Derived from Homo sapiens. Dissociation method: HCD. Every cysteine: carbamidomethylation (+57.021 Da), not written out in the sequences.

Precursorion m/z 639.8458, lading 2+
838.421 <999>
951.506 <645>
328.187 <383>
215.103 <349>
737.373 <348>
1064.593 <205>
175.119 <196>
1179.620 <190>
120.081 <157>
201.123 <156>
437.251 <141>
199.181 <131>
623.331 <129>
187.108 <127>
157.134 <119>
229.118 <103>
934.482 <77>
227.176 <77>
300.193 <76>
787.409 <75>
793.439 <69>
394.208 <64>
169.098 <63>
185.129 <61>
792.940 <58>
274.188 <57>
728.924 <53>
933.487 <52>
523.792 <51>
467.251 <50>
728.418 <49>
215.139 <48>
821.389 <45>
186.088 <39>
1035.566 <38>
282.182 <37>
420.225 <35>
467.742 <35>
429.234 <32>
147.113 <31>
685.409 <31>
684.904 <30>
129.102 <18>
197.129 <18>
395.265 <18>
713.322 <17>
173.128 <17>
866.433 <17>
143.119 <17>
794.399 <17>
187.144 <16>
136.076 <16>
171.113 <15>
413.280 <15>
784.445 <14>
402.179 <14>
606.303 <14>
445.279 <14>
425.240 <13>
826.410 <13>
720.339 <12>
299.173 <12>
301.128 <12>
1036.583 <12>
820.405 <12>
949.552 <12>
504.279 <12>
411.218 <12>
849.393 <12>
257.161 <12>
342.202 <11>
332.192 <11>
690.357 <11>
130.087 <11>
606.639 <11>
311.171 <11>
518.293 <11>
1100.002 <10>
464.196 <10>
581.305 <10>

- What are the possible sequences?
  VDILTNWYVR
Assignment confidence: 0.99
Next best: none found

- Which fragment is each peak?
  imm. Y (136.076); y1 (175.119); a2 (187.108); int(LT-CO) (187.144); int(LT-H2O) (197.129); int(IL-CO) (199.181); int(DI-CO) (201.123); b2 (215.103); int(LT) (215.139); int(IL) (227.176); int(DI) (229.118); y2-NH3 (257.161); y2 (274.188); a3 (300.193); int(NW) (301.128); b3 (328.187); int(DIL) (342.202); int(TNW) (402.179); y3-NH3 (420.225); y3 (437.251); int(NWY) (464.196); y7-H2O^2+ (467.251); y7-NH3^2+ (467.742); y8-H2O^2+ (523.792); y9-H2O^2+ (581.305); y4-NH3 (606.303); y4 (623.331); y5 (737.373); y6-H2O (820.405); y6-NH3 (821.389); y6 (838.421); y7-H2O (933.487); y7-NH3 (934.482); y7 (951.506); y8 (1064.593); y9 (1179.620)

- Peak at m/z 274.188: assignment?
  At m/z 274.188: y2, corresponding to the last 2 residues (VR), charge 1+.

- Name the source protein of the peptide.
  Isoleucine--tRNA ligase, cytoplasmic (IARS1, P41252), residues 727 to 736.

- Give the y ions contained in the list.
  y1, y2, y3, y4, y5, y6, y7, y8 and y9.

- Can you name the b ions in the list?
  b2 and b3.